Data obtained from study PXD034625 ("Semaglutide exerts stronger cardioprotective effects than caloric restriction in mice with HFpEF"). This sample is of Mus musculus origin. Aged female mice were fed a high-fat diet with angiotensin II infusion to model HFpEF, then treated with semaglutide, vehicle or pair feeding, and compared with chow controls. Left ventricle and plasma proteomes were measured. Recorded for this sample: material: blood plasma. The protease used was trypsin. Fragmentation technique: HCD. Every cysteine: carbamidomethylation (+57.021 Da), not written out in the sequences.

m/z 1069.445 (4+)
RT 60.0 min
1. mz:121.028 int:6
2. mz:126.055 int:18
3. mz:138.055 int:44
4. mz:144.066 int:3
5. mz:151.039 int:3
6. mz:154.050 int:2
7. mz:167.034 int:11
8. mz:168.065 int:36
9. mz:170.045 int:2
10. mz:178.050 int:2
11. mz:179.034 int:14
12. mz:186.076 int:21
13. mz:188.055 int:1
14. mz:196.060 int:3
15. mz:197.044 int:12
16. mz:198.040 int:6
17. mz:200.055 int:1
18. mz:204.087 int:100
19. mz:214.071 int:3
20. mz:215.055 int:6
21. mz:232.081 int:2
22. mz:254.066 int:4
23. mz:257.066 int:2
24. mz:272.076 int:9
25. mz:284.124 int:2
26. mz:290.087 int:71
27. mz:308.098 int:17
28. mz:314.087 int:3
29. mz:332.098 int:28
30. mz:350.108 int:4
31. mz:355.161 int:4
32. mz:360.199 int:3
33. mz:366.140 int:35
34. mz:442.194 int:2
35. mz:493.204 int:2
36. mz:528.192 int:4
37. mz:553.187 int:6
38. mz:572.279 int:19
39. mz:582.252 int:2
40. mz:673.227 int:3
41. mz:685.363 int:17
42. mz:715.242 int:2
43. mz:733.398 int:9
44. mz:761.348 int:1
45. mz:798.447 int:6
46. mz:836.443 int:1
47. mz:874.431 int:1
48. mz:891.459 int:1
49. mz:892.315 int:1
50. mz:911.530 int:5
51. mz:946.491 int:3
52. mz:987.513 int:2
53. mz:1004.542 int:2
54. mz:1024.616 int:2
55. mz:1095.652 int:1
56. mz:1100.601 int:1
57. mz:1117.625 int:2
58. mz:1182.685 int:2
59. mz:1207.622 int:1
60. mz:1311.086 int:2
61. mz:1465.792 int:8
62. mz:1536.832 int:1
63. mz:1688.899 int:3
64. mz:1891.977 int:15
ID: YTGNASALLILPDQGR carrying about 2586 Da of N-glycan of unsettled composition
Chance of being right: 90%
Precursor neutral mass: 4273.751 Da
Interpreted peaks:
138.055: HexNAc fragment oxonium
144.066: HexNAc fragment oxonium
168.065: HexNAc-2H2O oxonium
186.076: HexNAc-H2O oxonium
204.087: HexNAc oxonium
290.087: NeuGc-H2O oxonium
308.098: NeuGc oxonium
360.199: y3
366.140: HexHexNAc oxonium
528.192: Hex2HexNAc oxonium
572.279: y5
685.363: y6
761.348: b8-NH3
798.447: y7
874.431: b9-NH3
891.459: b9
911.530: y8
946.491: Y1^2
987.513: b10-NH3
1004.542: b10
1024.616: y9
1095.652: y10
1100.601: b11-NH3
1117.625: b11
1182.685: y11
1688.899: Y0
1891.977: Y1